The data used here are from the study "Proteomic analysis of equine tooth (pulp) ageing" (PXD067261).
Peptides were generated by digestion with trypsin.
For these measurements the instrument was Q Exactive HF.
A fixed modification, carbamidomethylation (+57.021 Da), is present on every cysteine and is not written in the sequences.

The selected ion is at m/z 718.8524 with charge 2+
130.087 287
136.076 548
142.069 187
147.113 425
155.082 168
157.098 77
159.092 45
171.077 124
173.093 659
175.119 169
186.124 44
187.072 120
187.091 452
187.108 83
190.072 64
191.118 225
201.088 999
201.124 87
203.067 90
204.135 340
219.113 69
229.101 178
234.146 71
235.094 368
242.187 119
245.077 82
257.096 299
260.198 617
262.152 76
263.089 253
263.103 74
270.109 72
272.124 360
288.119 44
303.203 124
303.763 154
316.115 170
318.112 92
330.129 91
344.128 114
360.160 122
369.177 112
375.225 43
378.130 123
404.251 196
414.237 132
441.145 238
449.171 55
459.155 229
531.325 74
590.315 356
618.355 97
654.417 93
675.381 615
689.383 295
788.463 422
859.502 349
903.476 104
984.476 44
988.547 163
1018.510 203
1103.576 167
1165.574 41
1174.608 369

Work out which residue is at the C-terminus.
Arginine, R.

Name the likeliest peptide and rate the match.
MMADEALGSGLVSR (99%)

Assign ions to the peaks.
- 175.119: y1
- 235.094: a2
- 245.077: b2-H2O
- 262.152: y2
- 263.089: b2
- 316.115: b3-H2O
- 318.112: int. MAD
- 531.325: y5
- 618.355: y6
- 675.381: y7
- 788.463: y8
- 859.502: y9
- 988.547: y10
- 1103.576: y11
- 1174.608: y12

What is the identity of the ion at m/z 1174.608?
m/z 1174.608 is assigned as y12, that is, the last 12 residues (ADEALGSGLVSR), charge 1+.

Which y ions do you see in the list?
y1, y2, y5, y6, y7, y8, y9, y10, y11 and y12.

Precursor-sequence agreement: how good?
By calculation the m/z is 718.8472, which means an error of +7.2 ppm.

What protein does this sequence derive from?
Delta(3,5)-Delta(2,4)-dienoyl-CoA isomerase, mitochondrial (ECH1, F6S8M6), residues 189 to 202.